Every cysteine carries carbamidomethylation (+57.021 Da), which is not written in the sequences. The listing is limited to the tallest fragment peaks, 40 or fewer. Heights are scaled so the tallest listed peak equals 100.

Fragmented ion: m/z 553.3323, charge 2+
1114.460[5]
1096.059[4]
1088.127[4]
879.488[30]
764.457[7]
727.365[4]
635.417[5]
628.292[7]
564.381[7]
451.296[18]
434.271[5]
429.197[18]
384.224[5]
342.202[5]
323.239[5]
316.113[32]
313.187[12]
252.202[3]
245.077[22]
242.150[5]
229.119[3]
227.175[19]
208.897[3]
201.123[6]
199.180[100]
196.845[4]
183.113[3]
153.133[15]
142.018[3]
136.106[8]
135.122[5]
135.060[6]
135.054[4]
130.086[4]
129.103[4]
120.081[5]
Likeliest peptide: LLDEAIQAVK(+6)
Conf.: 99%
Error: +1.3 ppm | Share of listed intensity explained: 85% | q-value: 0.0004 | Organism: Mus musculus | Residues whose order the peaks leave open: none
Assigned peaks:
m/z 135.122: y1-H2O
m/z 136.106: y1-NH3
m/z 153.133: y1
m/z 199.180: a2
m/z 201.123: int. LD-CO
m/z 227.175: b2
m/z 229.119: int. LD
m/z 242.150: int. IQ
m/z 245.077: int. DE
m/z 252.202: y2
m/z 313.187: int. AIQ
m/z 316.113: int. DEA
m/z 323.239: y3
m/z 342.202: b3
m/z 384.224: int. AIQA
m/z 429.197: int. LDEA
m/z 434.271: y4-NH3
m/z 451.296: y4
m/z 564.381: y5
m/z 635.417: y6
m/z 764.457: y7
m/z 879.488: y8

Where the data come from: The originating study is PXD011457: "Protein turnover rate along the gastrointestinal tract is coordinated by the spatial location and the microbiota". The sample is from Mus musculus. Conditions of this sample: treatment: germ-free. Digest: trypsin. Dissociation method: HCD.